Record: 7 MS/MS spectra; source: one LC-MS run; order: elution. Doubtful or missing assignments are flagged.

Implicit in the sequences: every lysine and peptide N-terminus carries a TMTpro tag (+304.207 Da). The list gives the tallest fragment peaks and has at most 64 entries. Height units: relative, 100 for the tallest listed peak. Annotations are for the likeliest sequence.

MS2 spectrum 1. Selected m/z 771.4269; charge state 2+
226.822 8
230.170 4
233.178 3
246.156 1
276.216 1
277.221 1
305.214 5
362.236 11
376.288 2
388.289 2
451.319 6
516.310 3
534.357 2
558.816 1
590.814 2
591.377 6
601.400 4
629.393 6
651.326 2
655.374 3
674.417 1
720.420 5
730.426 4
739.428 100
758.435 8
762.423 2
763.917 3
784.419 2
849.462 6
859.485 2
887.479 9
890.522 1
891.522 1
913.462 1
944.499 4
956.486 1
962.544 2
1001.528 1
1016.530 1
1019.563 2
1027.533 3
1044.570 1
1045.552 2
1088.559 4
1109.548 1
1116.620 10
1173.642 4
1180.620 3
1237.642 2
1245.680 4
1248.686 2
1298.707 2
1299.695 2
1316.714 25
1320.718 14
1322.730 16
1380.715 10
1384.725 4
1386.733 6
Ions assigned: [(451.319, "y(1) +K"), (655.374, "y(3) +GM(+15.99)"), (784.419, "y(4) +E"), (913.462, "y(5) +E"), (1180.620, "y(8) +PGL"), (590.814, "y(8)^2+"), (362.236, "b(1) +G"), (516.310, "b(3) +PG"), (629.393, "b(4) +L"), (758.435, "b(5) +E"), (887.479, "b(6) +E"), (944.499, "b(7) +G"), (534.357, "y(2)-64"), (591.377, "y(3)-64"), (720.420, "y(4)-64"), (849.462, "y(5)-64"), (962.544, "y(6)-64"), (1019.563, "y(7)-64"), (1116.620, "y(8)-64"), (558.816, "y(8)-64^2+"), (1027.533, "b(8)-64"), (601.400, "a(4)"), (859.485, "a(6)"), (739.428, "prec-64^2+"), (762.423, "prec-18^2+"), (305.214, "tag ion")]
Match: GPGLEEGM(+15.99)K [0.99]
Error: -1.5 ppm
Precursor neutral mass: 1540.839 Da
Residues the ladder does not order: P2-G3

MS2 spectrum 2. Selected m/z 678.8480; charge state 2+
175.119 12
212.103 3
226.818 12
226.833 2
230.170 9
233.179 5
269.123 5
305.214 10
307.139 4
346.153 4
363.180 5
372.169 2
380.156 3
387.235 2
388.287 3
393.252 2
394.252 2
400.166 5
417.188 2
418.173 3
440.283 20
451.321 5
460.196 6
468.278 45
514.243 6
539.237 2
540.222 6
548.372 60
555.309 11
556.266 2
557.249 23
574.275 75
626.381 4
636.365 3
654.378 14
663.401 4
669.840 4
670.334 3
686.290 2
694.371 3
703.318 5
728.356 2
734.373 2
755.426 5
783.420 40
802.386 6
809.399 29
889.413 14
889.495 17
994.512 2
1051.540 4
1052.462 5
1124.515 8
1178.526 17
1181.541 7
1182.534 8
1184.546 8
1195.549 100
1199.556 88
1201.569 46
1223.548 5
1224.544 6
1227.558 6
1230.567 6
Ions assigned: [(175.119, "y(1) +R"), (363.180, "y(3) +GM"), (574.275, "y(5) +PN"), (703.318, "y(6) +E"), (802.386, "y(7) +V"), (889.413, "y(8) +S"), (468.278, "b(1) +Y"), (555.309, "b(2) +S"), (654.378, "b(3) +V"), (783.420, "b(4) +E"), (994.512, "b(6) +PN"), (1051.540, "b(7) +G"), (346.153, "y(3)-17"), (460.196, "y(4)-17"), (557.249, "y(5)-17"), (686.290, "y(6)-17"), (636.365, "b(3)-18"), (440.283, "a(1)"), (626.381, "a(3)"), (755.426, "a(4)"), (669.840, "prec-18^2+"), (670.334, "prec-17^2+"), (269.123, "internal PNG"), (400.166, "internal PNGM"), (305.214, "tag ion")]
Match: YSVEPNGMR [0.99]
Error: -1.0 ppm
Precursor neutral mass: 1355.681 Da
Residues the ladder does not order: P5-N6

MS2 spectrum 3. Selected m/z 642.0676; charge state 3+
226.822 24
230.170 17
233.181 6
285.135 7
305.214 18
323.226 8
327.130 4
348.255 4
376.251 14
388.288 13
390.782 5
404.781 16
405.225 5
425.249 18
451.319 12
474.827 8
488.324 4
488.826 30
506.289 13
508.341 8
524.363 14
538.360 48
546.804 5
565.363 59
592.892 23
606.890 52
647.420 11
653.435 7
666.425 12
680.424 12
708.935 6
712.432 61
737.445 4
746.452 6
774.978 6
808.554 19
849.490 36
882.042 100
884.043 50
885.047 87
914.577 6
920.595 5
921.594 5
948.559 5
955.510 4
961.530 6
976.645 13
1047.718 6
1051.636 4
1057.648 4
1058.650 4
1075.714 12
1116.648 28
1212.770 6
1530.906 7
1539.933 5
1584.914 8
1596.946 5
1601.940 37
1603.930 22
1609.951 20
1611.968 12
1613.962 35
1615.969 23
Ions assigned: [(451.319, "y(1) +K"), (508.341, "y(2) +G"), (565.363, "y(3) +G"), (712.432, "y(4) +F"), (849.490, "y(5) +H"), (425.249, "y(5)^2+"), (948.559, "y(6) +V"), (1116.648, "y(8) +PA"), (774.978, "y(9)^2+ +K"), (376.251, "b(1) +A"), (808.554, "b(2) +K"), (404.781, "b(2)^2+"), (976.645, "b(4) +PA"), (488.826, "b(4)^2+"), (1075.714, "b(5) +V"), (538.360, "b(5)^2+"), (1212.770, "b(6) +H"), (606.890, "b(6)^2+"), (680.424, "b(7)^2+ +F"), (708.935, "b(8)^2+ +G"), (737.445, "b(9)^2+ +G"), (348.255, "a(1)"), (1047.718, "a(5)"), (285.135, "internal HF"), (405.225, "internal PAVH"), (305.214, "tag ion")]
Match: AKPAVHFGGK [0.99]
Error: -3.4 ppm
Precursor neutral mass: 1923.181 Da
Residues the ladder does not order: P3-A4

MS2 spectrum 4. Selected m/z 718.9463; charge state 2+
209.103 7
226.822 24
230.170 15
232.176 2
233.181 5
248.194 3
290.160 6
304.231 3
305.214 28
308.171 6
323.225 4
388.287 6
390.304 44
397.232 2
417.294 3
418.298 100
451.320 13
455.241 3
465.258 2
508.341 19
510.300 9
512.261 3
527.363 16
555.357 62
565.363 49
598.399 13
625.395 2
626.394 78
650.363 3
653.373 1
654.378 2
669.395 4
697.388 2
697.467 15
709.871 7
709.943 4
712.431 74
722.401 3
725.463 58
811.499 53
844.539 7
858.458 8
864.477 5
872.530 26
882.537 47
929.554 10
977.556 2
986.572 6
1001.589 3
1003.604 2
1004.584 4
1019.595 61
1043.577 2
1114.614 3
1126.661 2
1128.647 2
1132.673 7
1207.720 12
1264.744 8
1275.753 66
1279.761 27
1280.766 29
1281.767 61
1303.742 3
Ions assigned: [(451.320, "y(1) +K"), (508.341, "y(2) +G"), (565.363, "y(3) +G"), (712.431, "y(4) +F"), (811.499, "y(5) +V"), (882.537, "y(6) +A"), (1019.595, "y(7) +H"), (510.300, "y(7)^2+"), (418.298, "b(1) +I"), (555.357, "b(2) +H"), (626.394, "b(3) +A"), (725.463, "b(4) +V"), (872.530, "b(5) +F"), (929.554, "b(6) +G"), (986.572, "b(7) +G"), (390.304, "a(1)"), (527.363, "a(2)"), (598.399, "a(3)"), (697.467, "a(4)"), (844.539, "a(5)"), (709.943, "prec-18^2+"), (209.103, "internal HA"), (308.171, "internal HAV"), (455.241, "internal HAVF"), (305.214, "tag ion")]
Match: IHAVFGGK [0.99]
Error: -1.1 ppm
Precursor neutral mass: 1435.878 Da
Residues the ladder does not order: none

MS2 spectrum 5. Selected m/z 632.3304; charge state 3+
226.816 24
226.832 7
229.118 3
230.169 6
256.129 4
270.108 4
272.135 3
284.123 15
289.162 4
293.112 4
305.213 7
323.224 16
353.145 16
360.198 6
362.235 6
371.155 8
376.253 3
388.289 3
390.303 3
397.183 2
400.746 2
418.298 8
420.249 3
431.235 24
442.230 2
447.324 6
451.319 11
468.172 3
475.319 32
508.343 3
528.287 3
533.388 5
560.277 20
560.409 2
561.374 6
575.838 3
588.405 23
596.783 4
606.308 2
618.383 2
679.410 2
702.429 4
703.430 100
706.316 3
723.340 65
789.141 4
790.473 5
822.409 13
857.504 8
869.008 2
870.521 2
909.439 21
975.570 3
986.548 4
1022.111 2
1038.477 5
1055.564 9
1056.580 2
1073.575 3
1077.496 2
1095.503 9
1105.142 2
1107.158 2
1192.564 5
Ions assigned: [(289.162, "y(2) +NR"), (360.198, "y(3) +A"), (431.235, "y(4) +A"), (560.277, "y(5) +E"), (723.340, "y(6) +Y"), (822.409, "y(7) +V"), (909.439, "y(8) +S"), (1038.477, "y(9) +E"), (1095.503, "y(10) +G"), (1192.564, "y(11) +P"), (596.783, "y(11)^2+"), (362.235, "b(1) +G"), (475.319, "b(2) +L"), (588.405, "b(3) +I"), (703.430, "b(4) +D"), (857.504, "b(6) +PG"), (986.548, "b(7) +E"), (1073.575, "b(8) +S"), (272.135, "y(2)-17"), (706.316, "y(6)-17"), (1077.496, "y(10)-18"), (1055.564, "b(8)-18"), (447.324, "a(2)"), (560.409, "a(3)"), (229.118, "internal ID"), (270.108, "internal DPG"), (284.123, "internal PGE"), (293.112, "internal YE"), (371.155, "internal PGES"), (305.213, "tag ion")]
Match: GLIDPGESVYEAANR [0.99]
Error: -3.3 ppm
Precursor neutral mass: 1893.969 Da
Residues the ladder does not order: N14-R15

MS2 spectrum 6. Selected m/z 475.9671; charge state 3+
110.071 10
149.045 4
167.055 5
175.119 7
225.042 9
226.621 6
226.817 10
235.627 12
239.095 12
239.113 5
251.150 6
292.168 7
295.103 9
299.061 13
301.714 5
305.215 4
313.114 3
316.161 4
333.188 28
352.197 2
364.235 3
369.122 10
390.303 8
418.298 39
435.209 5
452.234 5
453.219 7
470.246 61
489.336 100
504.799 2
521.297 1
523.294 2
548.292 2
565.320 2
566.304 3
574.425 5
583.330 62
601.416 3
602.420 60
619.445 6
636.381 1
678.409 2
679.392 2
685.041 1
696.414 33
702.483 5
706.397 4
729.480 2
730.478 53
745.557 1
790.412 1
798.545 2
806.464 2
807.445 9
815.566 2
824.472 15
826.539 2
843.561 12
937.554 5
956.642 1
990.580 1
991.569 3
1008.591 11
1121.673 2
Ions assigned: [(175.119, "y(1) +R"), (333.188, "y(3) +TG"), (470.246, "y(4) +H"), (235.627, "y(4)^2+"), (583.330, "y(5) +L"), (292.168, "y(5)^2+"), (696.414, "y(6) +I"), (824.472, "y(7) +Q"), (937.554, "y(8) +L"), (1008.591, "y(9) +A"), (504.799, "y(9)^2+"), (418.298, "b(1) +I"), (489.336, "b(2) +A"), (602.420, "b(3) +L"), (730.478, "b(4) +Q"), (843.561, "b(5) +I"), (956.642, "b(6) +L"), (316.161, "y(3)-17"), (452.234, "y(4)-18"), (453.219, "y(4)-17"), (226.621, "y(4)-18^2+"), (565.320, "y(5)-18"), (566.304, "y(5)-17"), (678.409, "y(6)-18"), (679.392, "y(6)-17"), (806.464, "y(7)-18"), (807.445, "y(7)-17"), (990.580, "y(9)-18"), (991.569, "y(9)-17"), (826.539, "b(5)-17"), (390.303, "a(1)"), (574.425, "a(3)"), (702.483, "a(4)"), (815.566, "a(5)"), (239.113, "internal HT"), (251.150, "internal LH"), (352.197, "internal LHT"), (364.235, "internal ILH"), (110.071, "imm H"), (305.215, "tag ion")]
Match: IALQILHTGR [0.99]
Error: +0.5 ppm
Precursor neutral mass: 1424.879 Da
Residues the ladder does not order: T8-G9

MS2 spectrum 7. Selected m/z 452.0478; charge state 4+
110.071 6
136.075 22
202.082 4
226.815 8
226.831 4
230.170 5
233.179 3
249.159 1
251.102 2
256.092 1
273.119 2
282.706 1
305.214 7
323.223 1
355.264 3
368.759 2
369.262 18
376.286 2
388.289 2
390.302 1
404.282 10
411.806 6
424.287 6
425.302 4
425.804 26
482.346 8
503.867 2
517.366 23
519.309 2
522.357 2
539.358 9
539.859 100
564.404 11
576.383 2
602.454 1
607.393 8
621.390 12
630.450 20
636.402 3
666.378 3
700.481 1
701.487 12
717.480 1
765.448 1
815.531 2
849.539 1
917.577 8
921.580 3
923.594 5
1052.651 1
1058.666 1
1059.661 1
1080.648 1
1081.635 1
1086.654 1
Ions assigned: [(564.404, "y(2) +IK"), (282.706, "y(2)^2+"), (369.262, "b(1)^2+ +K"), (425.804, "b(2)^2+ +I"), (482.346, "b(3)^2+ +I"), (539.859, "b(4)^2+ +D"), (621.390, "b(5)^2+ +Y"), (136.075, "imm Y"), (305.214, "tag ion")]
Match: KIIDYIK [0.70]; else KLLDYLK [0.20]
Precursor neutral mass: 1804.162 Da

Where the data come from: Digestion: trypsin. Recorded on Orbitrap Fusion Lumos.